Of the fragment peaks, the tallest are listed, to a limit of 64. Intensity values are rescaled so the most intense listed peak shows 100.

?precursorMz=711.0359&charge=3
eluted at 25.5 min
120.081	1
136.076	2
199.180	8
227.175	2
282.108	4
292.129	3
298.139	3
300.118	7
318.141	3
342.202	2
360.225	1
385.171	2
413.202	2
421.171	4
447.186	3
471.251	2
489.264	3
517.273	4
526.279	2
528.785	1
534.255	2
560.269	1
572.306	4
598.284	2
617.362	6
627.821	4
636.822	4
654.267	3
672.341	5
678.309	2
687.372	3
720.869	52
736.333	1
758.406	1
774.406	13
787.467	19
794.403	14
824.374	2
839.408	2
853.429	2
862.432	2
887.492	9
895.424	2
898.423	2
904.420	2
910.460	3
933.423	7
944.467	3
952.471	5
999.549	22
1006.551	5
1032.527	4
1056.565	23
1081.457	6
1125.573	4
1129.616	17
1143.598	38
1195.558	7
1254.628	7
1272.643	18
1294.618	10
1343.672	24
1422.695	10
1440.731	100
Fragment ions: 1440.73 = y14, 720.87 = y14++, 1143.60 = y11, 1343.67 = y13, 1056.57 = y10, 999.55 = y9, 787.47 = y7, 1272.64 = y12, 794.40 = y15++, 199.18 = a2, 1254.63 = y12-H2O, 617.36 = y5, 672.34 = y13++, 636.82 = y12++, 572.31 = y11++, 627.82 = y12-H2O++, 298.14 = internal-PAE, 489.26 = y4, 227.18 = b2, 526.28 = b5-H2O, 342.20 = b3, 471.25 = y4-H2O, 385.17 = internal-PAES, 528.79 = y10++, 120.08 = imm(F), 360.23 = y3
Possible identities:
  IIDTTFPAESGPDGLKENVK (near certain)
PTMs: none | Chemical formula: C94H151N23O33 | Theoretical neutral mass: 2130.0845 Da | Error: +0.7 ppm | Bond coverage: 13 of 19 | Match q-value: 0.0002 | Measured neutral mass: 2130.086 Da

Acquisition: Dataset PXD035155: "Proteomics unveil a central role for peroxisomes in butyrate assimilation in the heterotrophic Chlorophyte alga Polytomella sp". Species: Polytomella sp. SAG 198.80. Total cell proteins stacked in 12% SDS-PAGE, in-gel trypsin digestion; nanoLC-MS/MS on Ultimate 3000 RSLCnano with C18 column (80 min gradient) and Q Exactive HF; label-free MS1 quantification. Recorded for this sample: strain: SAG 198.80; material: cells; medium: HBP medium with butyrate (1 gC/L); time: exponential growth phase. Enzyme used for proteolysis: trypsin. The measurements were made on Q Exactive HF.